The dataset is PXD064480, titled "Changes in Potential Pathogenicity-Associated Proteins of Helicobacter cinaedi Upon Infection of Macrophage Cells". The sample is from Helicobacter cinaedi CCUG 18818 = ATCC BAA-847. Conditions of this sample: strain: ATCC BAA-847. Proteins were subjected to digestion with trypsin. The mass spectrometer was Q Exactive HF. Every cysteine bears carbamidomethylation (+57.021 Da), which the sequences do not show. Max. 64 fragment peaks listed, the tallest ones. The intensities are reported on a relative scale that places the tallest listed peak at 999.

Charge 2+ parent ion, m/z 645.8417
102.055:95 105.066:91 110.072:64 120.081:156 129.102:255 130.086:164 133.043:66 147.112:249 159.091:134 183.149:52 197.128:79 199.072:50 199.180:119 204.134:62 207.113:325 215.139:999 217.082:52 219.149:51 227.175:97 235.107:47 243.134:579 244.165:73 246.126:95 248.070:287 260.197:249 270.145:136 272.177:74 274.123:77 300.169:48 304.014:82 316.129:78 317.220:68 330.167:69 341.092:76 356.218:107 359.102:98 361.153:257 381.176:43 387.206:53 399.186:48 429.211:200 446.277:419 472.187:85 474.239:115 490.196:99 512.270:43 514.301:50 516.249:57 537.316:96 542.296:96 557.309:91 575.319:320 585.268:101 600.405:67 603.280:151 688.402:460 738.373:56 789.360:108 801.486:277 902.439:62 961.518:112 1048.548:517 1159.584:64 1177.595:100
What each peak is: 102.055 = immonium E; 129.102 = y1-H2O; 130.086 = y1-NH3; 133.043 = immonium C(cam); 147.112 = y1; 159.091 = immonium W; 199.072 = internal ES-H2O; 199.180 = internal II-CO; 215.139 = a2; 217.082 = internal ES; 227.175 = internal II; 243.134 = b2; 246.126 = internal CI-CO; 248.070 = internal SC; 260.197 = y2; 272.177 = internal WL-CO; 274.123 = internal CI; 300.169 = internal WL; 316.129 = internal EW; 330.167 = b3; 356.218 = internal IIE; 361.153 = internal SCI; 387.206 = internal CII; 429.211 = internal IEW; 446.277 = y3; 472.187 = b4-H2O; 474.239 = internal SCII; 490.196 = b4; 516.249 = internal CIIE; 542.296 = internal IIEW; 557.309 = y4-H2O; 575.319 = y4; 585.268 = b5-H2O; 603.280 = b5; 688.402 = y5; 801.486 = y6; 961.518 = y7; 1048.548 = y8; 1159.584 = y9-H2O; 1177.595 = y9
Top candidate: LESCIIEWLK
Confidence: 99%
PTMs: only the fixed ones
Monoisotopic mass: 1289.6690 Da
Matched intensity: 79%
Bond coverage: 9 of 9
Protein: Threonine synthase (thrC, A0AAI8MLT5)
Location: 488-497
Measured neutral mass: 1289.669 Da
Residues whose order the peaks leave open: none